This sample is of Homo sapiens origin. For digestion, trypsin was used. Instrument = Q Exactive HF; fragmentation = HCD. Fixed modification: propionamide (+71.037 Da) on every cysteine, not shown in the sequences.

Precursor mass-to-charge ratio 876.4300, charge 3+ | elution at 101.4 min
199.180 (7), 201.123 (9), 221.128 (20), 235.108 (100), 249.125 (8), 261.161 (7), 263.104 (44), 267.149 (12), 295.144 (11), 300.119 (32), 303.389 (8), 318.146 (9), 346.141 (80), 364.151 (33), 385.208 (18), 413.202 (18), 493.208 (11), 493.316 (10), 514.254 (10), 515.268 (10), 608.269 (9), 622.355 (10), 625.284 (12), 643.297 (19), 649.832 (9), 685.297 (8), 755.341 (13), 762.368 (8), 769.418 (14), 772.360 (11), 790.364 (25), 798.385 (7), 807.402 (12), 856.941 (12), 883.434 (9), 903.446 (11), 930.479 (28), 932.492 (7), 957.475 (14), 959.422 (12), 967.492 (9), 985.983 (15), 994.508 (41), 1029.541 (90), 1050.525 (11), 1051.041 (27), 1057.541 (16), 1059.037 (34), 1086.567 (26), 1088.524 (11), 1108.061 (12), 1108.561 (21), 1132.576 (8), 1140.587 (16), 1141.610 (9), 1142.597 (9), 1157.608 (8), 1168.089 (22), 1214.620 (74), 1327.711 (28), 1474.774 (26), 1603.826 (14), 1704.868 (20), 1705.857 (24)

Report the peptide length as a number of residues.
22 residues in total.

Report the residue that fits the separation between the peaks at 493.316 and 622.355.
Peak-to-peak difference 129.039; matches glutamate (E), residue mass 129.043.

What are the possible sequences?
{"DFTFPSDITEFLGQPYFEAFKK": "99%"}

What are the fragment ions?
221.128 = int(FT-CO), 235.108 = a2, 249.125 = int(FT), 261.161 = int(FL), 263.104 = b2, 300.119 = int(PSD), 346.141 = b3-H2O, 364.151 = b3, 413.202 = int(PSDI), 493.208 = b4-H2O, 493.316 = y4, 514.254 = int(PSDIT), 515.268 = y8^2, 608.269 = b5, 622.355 = y5, 643.297 = int(PSDITE), 755.341 = int(PYFEAF), 769.418 = y6, 932.492 = y7, 1029.541 = y8, 1050.525 = y18-NH3^2, 1059.037 = y18^2, 1132.576 = y19^2, 1140.587 = y9-NH3, 1157.608 = y9, 1214.620 = y10, 1327.711 = y11, 1474.774 = y12, 1603.826 = y13, 1704.868 = y14, 1705.857 = y14+i

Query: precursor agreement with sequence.
By calculation the m/z is 876.4283, which means an error of +1.9 ppm.

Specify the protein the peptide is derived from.
Nucleolus and neural progenitor protein (NEPRO, Q6NW34), residues 219 to 240.